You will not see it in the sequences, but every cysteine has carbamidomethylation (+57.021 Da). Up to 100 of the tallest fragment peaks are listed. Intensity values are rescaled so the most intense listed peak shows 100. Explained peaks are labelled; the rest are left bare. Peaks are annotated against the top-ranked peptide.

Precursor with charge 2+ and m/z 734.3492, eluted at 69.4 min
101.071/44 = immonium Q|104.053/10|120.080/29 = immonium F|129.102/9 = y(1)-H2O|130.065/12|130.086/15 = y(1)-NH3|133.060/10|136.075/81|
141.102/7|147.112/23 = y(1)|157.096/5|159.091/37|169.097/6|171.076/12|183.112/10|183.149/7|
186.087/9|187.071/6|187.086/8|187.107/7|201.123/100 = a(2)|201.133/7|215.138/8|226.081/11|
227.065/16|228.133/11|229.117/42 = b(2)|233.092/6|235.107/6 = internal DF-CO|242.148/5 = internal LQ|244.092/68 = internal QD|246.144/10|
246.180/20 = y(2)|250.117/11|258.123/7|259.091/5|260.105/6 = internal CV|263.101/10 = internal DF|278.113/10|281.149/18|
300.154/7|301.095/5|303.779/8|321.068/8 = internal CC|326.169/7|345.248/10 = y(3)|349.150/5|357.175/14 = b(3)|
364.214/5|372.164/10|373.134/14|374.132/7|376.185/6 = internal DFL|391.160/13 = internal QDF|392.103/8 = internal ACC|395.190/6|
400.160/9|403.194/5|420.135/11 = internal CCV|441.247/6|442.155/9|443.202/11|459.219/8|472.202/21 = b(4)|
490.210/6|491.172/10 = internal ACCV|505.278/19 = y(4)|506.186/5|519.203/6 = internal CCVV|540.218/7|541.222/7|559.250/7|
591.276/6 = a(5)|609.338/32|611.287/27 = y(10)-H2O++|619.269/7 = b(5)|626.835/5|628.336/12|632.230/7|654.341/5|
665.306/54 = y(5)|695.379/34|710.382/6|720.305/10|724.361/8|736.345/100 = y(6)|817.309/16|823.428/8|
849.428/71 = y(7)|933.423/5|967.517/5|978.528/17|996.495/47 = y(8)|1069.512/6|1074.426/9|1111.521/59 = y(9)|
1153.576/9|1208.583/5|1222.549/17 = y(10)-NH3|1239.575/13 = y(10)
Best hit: DLQDFLACCVVK
Confidence: 0.99
Runners-up: none
Mods: only the fixed ones
Monoisotopic mass: 1466.6898 Da
Error: -4.0 ppm
Matched intensity: 56%
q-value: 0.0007
Measured neutral mass: 1466.684 Da
Stretches of unproven order: D1-L2

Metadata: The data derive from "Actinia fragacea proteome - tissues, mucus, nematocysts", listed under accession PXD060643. Sample: Actinia fragacea. Conditions of this sample: extract: SDT buffer protein extract, trypsin digest. The digesting enzyme was trypsin. Tandem mass spectra were obtained on Q Exactive HF by means of HCD fragmentation.